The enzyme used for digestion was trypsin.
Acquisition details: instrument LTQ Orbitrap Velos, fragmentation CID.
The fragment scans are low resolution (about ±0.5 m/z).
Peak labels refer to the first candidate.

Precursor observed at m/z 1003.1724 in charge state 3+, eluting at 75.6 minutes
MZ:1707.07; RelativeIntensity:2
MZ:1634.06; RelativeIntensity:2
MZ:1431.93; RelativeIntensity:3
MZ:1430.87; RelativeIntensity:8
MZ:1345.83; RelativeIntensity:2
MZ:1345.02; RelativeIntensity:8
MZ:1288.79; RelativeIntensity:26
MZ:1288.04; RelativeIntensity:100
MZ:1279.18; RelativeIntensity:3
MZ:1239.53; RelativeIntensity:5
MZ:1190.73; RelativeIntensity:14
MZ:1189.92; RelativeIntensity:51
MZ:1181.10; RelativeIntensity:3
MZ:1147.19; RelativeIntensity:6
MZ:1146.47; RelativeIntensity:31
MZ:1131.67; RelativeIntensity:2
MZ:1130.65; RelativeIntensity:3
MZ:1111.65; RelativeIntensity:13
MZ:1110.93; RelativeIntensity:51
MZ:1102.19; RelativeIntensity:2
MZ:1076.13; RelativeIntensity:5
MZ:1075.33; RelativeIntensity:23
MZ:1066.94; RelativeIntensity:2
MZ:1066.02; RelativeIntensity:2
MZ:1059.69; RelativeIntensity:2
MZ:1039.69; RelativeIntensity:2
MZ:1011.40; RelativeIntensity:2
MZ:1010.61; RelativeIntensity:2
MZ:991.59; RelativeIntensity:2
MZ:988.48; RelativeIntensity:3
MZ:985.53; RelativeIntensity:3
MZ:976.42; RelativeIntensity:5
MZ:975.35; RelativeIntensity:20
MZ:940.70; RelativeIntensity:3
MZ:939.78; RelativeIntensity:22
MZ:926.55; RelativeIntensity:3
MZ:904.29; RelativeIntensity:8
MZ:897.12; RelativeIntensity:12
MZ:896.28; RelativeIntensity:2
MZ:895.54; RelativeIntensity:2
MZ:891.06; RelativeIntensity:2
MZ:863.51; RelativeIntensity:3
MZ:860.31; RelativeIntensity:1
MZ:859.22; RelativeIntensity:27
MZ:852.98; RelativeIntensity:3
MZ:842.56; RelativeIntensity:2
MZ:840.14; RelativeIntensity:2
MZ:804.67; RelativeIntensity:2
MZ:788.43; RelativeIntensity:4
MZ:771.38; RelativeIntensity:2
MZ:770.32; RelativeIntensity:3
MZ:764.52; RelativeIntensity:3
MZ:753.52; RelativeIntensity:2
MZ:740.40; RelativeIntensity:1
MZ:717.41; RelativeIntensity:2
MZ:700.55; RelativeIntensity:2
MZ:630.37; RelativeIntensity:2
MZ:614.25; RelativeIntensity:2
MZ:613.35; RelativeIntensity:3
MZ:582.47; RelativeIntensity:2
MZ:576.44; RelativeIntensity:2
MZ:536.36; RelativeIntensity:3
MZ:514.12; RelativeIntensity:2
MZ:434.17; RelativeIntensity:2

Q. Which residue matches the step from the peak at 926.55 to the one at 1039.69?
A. Subtraction gives 113.14, which matches the residue mass of leucine or isoleucine (L/I) (113.08).

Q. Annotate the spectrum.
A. b4+ (434.17) | b6-NH3+ (613.35) | b6-NH3+ 13C (614.25) | b6+ (630.37) | b7+ (717.41) | y22+++ (764.52) | b8-H2O+ (770.32) | b8+ (788.43) | y25+++ or b9+ (859.22) | y26+++ (897.12) | y16++ (904.29) | y8+ (926.55) | y17++ (939.78) | y18++ (975.35) | b10+ (988.48) | y19++ (1010.61) | y9+ (1039.69) | b11+ (1059.69) | y20++ (1075.33) | y21++ (1110.93) | b12+ (1130.65) | b12+ 13C (1131.67) | y22++ (1146.47) | b23-H2O++ (1147.19) | y23++ (1189.92) | y24++ (1239.53) | y25++ (1288.04) | y26++ (1345.02)

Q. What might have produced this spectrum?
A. {"DGFNPVSAAEAAAQADVIQILTQDHVQAK": "firm"}